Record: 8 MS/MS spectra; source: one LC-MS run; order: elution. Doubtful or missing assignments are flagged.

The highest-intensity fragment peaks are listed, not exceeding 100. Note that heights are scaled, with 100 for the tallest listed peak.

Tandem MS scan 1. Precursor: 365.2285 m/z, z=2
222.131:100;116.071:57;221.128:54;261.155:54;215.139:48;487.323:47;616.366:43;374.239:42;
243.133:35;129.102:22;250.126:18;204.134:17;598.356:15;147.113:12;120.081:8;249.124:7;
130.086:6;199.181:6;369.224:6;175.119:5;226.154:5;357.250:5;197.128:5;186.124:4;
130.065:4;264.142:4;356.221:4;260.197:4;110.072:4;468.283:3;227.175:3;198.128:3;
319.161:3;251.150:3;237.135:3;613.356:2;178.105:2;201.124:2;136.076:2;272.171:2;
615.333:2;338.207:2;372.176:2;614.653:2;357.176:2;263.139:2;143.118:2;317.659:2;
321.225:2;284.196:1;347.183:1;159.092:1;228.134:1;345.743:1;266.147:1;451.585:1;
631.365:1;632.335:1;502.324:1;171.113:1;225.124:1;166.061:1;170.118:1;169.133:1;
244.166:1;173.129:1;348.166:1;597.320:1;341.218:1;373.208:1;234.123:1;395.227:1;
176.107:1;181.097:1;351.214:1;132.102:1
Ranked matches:
1. IEILGGK, probability 0.99
Bond coverage: 6 of 6; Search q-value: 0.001
Annotation:
| m/z | ion |
|---|---|
| 129.10 | y_1-H2O |
| 130.09 | y_1-NH3 |
| 143.12 | internal LG-CO |
| 147.11 | y_1 |
| 171.11 | internal LG |
| 186.12 | y_2-H2O |
| 199.18 | internal IL-CO |
| 204.13 | y_2 |
| 215.14 | a_2 |
| 225.12 | b_2-H2O |
| 227.18 | internal IL |
| 228.13 | internal LGG |
| 243.13 | b_2 |
| 244.17 | y_5^2 |
| 261.16 | y_3 |
| 284.20 | internal ILG |
| 338.21 | b_3-H2O |
| 341.22 | internal ILGG |
| 356.22 | b_3 |
| 374.24 | y_4 |
| 487.32 | y_5 |
| 598.36 | y_6-H2O |
| 616.37 | y_6 |

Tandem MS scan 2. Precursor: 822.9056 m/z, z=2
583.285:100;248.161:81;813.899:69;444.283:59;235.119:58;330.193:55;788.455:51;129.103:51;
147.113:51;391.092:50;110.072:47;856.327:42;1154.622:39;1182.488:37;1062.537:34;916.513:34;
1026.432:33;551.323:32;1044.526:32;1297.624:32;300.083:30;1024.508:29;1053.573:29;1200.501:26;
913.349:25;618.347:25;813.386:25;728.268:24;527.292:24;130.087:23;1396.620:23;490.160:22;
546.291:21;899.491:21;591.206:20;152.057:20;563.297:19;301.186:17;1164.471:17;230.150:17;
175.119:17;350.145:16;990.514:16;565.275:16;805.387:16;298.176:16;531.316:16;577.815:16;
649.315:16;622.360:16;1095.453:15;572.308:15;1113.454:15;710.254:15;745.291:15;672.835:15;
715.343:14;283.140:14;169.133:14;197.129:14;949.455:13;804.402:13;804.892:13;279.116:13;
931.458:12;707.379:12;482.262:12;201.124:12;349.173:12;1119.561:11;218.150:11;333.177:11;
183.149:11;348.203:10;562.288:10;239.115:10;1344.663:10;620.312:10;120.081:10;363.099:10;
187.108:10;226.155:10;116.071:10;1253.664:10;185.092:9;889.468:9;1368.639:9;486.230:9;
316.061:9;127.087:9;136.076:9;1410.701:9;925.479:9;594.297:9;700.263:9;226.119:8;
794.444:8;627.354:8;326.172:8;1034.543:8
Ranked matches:
1. HPLPNGDFAIPHDSK, probability 0.90
Bond coverage: 7 of 14; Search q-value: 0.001
Annotation:
| m/z | ion |
|---|---|
| 110.07 | immonium H |
| 120.08 | immonium F |
| 129.10 | y_1-H2O |
| 130.09 | y_1-NH3 |
| 147.11 | y_1 |
| 235.12 | b_2 |
| 330.19 | b_3-H2O |
| 348.20 | b_3 |
| 349.17 | y_3 |
| 350.15 | internal PHD |
| 486.23 | y_4 |
| 565.28 | y_5-H2O |
| 583.29 | y_5 |
| 649.32 | y_12^2 |
| 813.90 | parent-H2O^2 |
| 949.46 | b_9 |
| 1034.54 | a_10 |
| 1044.53 | b_10-H2O |
| 1062.54 | b_10 |
| 1297.62 | y_12 |
| 1410.70 | y_13 |

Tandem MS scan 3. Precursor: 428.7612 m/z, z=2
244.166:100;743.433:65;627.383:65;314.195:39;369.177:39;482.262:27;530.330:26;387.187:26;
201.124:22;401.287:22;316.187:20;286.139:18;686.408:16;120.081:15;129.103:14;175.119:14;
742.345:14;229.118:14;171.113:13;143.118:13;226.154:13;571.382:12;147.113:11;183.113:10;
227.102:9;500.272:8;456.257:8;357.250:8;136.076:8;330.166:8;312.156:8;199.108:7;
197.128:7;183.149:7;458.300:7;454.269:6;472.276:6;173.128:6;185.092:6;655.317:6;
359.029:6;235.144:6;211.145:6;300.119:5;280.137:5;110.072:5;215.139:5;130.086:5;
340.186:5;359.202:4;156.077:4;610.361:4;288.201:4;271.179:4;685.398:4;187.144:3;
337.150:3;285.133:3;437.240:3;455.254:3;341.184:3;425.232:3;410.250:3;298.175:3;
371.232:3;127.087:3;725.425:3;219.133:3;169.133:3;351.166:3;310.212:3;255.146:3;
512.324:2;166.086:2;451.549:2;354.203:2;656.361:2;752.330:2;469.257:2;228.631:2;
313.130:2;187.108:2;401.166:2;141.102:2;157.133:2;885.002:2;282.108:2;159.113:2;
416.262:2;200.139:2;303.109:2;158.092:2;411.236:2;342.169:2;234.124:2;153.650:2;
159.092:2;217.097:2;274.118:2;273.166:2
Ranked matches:
1. IGDLTIPK, probability 0.99
Bond coverage: 7 of 7; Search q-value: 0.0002
Annotation:
| m/z | ion |
|---|---|
| 129.10 | y_1-H2O |
| 130.09 | y_1-NH3 |
| 143.12 | a_2 |
| 147.11 | y_1 |
| 171.11 | b_2 |
| 226.15 | y_2-H2O |
| 244.17 | y_2 |
| 286.14 | b_3 |
| 312.16 | internal DLT-H2O |
| 330.17 | internal DLT |
| 357.25 | y_3 |
| 387.19 | internal GDLT |
| 458.30 | y_4 |
| 472.28 | a_5 |
| 482.26 | b_5-H2O |
| 500.27 | b_5 |
| 571.38 | y_5 |
| 686.41 | y_6 |
| 725.43 | y_7-H2O |
| 743.43 | y_7 |

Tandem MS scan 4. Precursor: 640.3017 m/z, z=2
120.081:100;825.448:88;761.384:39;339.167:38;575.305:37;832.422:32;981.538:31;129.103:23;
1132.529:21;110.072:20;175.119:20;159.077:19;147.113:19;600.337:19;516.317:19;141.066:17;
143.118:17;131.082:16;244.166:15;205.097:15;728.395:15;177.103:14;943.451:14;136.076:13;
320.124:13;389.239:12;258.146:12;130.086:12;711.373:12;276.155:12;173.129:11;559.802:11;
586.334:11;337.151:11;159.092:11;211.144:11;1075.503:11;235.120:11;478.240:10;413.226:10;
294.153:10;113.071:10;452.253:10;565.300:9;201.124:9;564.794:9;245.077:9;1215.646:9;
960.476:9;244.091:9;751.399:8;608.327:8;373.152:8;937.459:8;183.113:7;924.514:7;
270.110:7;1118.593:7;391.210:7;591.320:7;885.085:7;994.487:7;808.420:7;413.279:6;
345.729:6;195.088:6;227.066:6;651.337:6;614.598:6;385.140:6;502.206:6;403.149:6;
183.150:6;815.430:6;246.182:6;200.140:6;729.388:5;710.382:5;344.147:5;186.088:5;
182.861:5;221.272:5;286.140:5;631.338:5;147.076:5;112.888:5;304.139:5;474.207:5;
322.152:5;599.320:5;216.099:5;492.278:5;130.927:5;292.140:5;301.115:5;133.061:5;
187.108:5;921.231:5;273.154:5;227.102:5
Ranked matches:
1. FGDQAWGELEK, probability 0.99
Bond coverage: 9 of 10; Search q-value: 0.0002
Annotation:
| m/z | ion |
|---|---|
| 120.08 | immonium F |
| 129.10 | y_1-H2O |
| 130.09 | y_1-NH3 |
| 147.11 | y_1 |
| 159.09 | immonium W |
| 177.10 | a_2 |
| 205.10 | b_2 |
| 258.15 | y_2-H2O |
| 276.16 | y_2 |
| 301.12 | internal GDQ |
| 320.12 | b_3 |
| 373.15 | internal WGE |
| 389.24 | y_3 |
| 575.31 | y_5 |
| 761.38 | y_6 |
| 832.42 | y_7 |
| 943.45 | y_8-NH3 |
| 960.48 | y_8 |
| 1075.50 | y_9 |
| 1132.53 | y_10 |

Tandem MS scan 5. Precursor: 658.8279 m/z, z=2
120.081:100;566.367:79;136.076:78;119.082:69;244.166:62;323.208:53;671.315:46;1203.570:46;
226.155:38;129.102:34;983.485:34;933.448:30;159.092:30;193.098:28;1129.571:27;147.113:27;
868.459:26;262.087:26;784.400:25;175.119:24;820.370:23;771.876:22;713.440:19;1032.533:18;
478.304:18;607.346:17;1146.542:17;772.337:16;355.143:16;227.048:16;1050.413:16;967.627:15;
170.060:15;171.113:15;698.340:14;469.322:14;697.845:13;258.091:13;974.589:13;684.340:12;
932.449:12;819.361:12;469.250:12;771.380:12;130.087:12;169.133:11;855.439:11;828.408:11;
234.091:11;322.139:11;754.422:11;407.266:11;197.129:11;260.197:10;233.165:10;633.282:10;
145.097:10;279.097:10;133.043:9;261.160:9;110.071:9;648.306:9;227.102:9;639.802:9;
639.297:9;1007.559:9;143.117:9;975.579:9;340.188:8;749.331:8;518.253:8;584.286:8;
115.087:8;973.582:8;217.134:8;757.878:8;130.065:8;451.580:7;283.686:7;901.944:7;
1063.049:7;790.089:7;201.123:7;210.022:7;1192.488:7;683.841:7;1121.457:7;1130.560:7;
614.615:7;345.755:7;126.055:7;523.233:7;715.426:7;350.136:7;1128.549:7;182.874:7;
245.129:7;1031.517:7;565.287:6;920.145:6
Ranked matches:
1. IGYDNFEAFLK, probability 0.99
Bond coverage: 10 of 10; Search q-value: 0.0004
Annotation:
| m/z | ion |
|---|---|
| 120.08 | immonium F |
| 129.10 | y_1-H2O |
| 130.09 | y_1-NH3 |
| 136.08 | immonium Y |
| 143.12 | a_2 |
| 147.11 | y_1 |
| 171.11 | b_2 |
| 260.20 | y_2 |
| 407.27 | y_3 |
| 478.30 | y_4 |
| 607.35 | y_5 |
| 754.42 | y_6 |
| 868.46 | y_7 |
| 983.49 | y_8 |
| 1146.54 | y_9 |
| 1203.57 | y_10 |

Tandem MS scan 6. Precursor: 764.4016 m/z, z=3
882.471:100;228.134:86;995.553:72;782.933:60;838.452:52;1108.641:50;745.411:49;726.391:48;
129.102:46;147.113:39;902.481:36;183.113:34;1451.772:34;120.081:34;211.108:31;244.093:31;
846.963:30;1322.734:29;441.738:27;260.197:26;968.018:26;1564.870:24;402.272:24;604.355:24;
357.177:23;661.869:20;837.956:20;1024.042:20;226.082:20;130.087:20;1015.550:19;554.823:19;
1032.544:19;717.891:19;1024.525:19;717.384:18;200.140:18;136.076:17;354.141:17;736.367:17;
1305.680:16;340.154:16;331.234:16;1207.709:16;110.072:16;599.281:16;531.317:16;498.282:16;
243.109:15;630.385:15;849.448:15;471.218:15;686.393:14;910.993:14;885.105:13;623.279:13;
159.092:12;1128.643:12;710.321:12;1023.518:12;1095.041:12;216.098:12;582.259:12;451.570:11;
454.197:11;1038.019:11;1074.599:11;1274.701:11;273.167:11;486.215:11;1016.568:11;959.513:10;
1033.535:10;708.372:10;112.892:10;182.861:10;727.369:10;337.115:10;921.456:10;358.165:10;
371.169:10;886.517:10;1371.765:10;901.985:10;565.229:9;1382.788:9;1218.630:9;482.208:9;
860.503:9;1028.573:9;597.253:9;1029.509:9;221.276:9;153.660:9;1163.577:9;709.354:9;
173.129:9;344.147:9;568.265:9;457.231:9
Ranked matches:
1. LNENQQLEDVLLHDVEAALK, probability 0.99
Bond coverage: 18 of 19; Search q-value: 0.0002
Annotation:
| m/z | ion |
|---|---|
| 110.07 | immonium H |
| 129.10 | y_1-H2O |
| 130.09 | y_1-NH3 |
| 147.11 | y_1 |
| 200.14 | a_2 |
| 211.11 | b_2-NH3 |
| 216.10 | internal NE-CO |
| 226.08 | internal NE-H2O |
| 228.13 | b_2 |
| 243.11 | internal NQ |
| 244.09 | internal NE |
| 260.20 | y_2 |
| 331.23 | y_3 |
| 340.15 | b_3-NH3 |
| 344.15 | internal EDV |
| 357.18 | b_3 |
| 371.17 | internal NQQ |
| 402.27 | y_4 |
| 441.74 | y_8^2 |
| 454.20 | b_4-NH3 |
| 457.23 | internal LEDV |
| 471.22 | b_4 |
| 498.28 | y_9^2 |
| 531.32 | y_5 |
| 554.82 | y_10^2 |
| 582.26 | b_5-NH3 |
| 599.28 | b_5 |
| 604.36 | y_11^2 |
| 630.39 | y_6 |
| 661.87 | y_12^2 |
| 717.38 | y_13-H2O^2 |
| 717.89 | y_13-H2O^2 13C |
| 726.39 | y_13^2 |
| 745.41 | y_7 |
| 782.93 | y_14^2 |
| 837.96 | y_15-H2O^2 |
| 838.45 | y_15-NH3^2 |
| 846.96 | y_15^2 |
| 882.47 | y_8 |
| 901.99 | y_16-H2O^2 |
| 902.48 | y_16-NH3^2 |
| 910.99 | y_16^2 |
| 968.02 | y_17^2 |
| 995.55 | y_9 |
| 1032.54 | y_18^2 |
| 1108.64 | y_10 |
| 1207.71 | y_11 |
| 1322.73 | y_12 |
| 1451.77 | y_13 |
| 1564.87 | y_14 |

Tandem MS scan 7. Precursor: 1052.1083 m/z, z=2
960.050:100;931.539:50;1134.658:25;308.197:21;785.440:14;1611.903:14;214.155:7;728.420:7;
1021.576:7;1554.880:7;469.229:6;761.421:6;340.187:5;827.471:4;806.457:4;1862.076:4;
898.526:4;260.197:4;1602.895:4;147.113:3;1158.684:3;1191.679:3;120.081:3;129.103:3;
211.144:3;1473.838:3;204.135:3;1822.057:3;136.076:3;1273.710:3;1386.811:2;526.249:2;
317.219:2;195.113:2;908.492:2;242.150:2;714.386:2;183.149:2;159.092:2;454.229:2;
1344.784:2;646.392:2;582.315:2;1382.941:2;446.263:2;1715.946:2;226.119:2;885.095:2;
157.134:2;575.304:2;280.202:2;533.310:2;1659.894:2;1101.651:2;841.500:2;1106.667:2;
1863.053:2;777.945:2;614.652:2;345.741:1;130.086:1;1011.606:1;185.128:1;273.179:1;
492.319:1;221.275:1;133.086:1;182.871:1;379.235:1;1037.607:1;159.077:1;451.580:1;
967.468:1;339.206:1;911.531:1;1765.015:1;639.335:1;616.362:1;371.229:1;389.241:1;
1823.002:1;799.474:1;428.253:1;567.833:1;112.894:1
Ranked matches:
1. AIPPLPQLDFLLPLE[+57.0215]EIK, probability 0.45
2. AIPPLPQLDFLLPLEE[+57.0215]IK, probability 0.30
Too few site-determining ions to place the modification firmly.
Annotation (best match):
| m/z | ion |
|---|---|
| 120.08 | immonium F |
| 129.10 | y_1-H2O |
| 130.09 | y_1-NH3 |
| 147.11 | y_1 |
| 157.13 | a_2 |
| 183.15 | internal IP-CO |
| 185.13 | b_2 |
| 195.11 | internal PP |
| 211.14 | internal IP |
| 214.16 | internal QL-CO |
| 226.12 | internal PQ |
| 242.15 | internal QL |
| 260.20 | y_2 |
| 308.20 | internal IPP |
| 339.21 | internal LPQ |
| 371.23 | y_3-H2O |
| 379.24 | b_4 |
| 389.24 | y_3 |
| 454.23 | internal PQLD |
| 492.32 | b_5 |
| 526.25 | internal PLE[+57.0215]E |
| 533.31 | internal PPLPQ |
| 575.30 | y_4 |
| 639.34 | internal PLE[+57.0215]EI |
| 646.39 | internal PPLPQL |
| 714.39 | internal PQLDFL |
| 785.44 | y_6 |
| 806.46 | y_13^2 |
| 898.53 | y_7 |
| 911.53 | y_15^2 |
| 960.05 | y_16^2 |
| 1011.61 | y_8 |
| 1158.68 | y_9 |
| 1273.71 | y_10 |
| 1611.90 | y_13 |
| 1822.06 | y_15 |

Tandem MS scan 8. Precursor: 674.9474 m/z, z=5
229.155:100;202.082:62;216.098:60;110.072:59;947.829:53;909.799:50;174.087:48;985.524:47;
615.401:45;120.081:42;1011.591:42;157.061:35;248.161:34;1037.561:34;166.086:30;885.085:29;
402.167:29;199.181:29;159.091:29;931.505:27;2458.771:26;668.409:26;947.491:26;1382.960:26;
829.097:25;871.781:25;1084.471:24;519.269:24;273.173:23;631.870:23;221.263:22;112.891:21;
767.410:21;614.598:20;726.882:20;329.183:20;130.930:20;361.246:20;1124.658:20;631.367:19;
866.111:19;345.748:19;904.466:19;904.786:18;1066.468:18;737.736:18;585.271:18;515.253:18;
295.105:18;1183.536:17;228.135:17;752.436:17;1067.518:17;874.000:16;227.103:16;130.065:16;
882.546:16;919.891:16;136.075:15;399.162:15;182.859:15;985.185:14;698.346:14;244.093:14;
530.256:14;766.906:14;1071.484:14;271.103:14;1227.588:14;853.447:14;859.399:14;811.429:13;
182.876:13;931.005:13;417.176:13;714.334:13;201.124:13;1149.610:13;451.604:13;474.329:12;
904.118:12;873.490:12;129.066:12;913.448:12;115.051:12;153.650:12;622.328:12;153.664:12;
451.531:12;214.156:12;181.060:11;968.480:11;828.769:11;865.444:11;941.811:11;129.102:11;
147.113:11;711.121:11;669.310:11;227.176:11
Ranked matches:
1. NSSQLLNEWSHNVDELLEHIETIGHLITK via the M+1 peak, probability 0.95
Bond coverage: 21 of 28; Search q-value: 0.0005
Annotation:
| m/z | ion |
|---|---|
| 110.07 | immonium H |
| 129.10 | y_1-H2O |
| 147.11 | y_1 |
| 159.09 | immonium W |
| 174.09 | a_2 |
| 202.08 | b_2 |
| 229.16 | y_4-NH3^2 |
| 248.16 | y_2 |
| 271.10 | b_3-H2O |
| 329.18 | internal SQL |
| 361.25 | y_3 |
| 399.16 | b_4-H2O |
| 417.18 | b_4 |
| 474.33 | y_4 |
| 530.26 | b_5 |
| 631.37 | y_11^2 |
| 631.87 | y_11^2 13C |
| 668.41 | y_6 |
| 737.74 | y_19^3 |
| 752.44 | y_13^2 |
| 828.77 | y_21^3 |
| 829.10 | y_21^3 13C |
| 871.78 | y_22^3 |
| 873.49 | y_15^2 |
| 882.55 | y_8 |
| 909.80 | y_23^3 |
| 931.01 | y_16^2 |
| 931.51 | y_16^2 13C |
| 947.49 | y_24^3 |
| 947.83 | y_24^3 13C |
| 985.19 | y_25^3 |
| 985.52 | y_25^3 13C |
| 1011.59 | y_9 |
| 1037.56 | y_18^2 |
| 1124.66 | y_10 |
| 1149.61 | y_20^2 |

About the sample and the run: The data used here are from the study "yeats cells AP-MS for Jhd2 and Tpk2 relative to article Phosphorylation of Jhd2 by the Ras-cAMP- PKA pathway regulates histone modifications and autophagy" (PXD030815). Taxon: Saccharomyces cerevisiae. Sample conditions: material: affinity-purified protein complexes from cell lysate; medium: YPD rich medium; time: grown to OD600 1.0; extract: anti-FLAG or IgG bead affinity purification, on-bead trypsin digest. The proteins underwent trypsin digestion. Acquired on Q Exactive HF with HCD.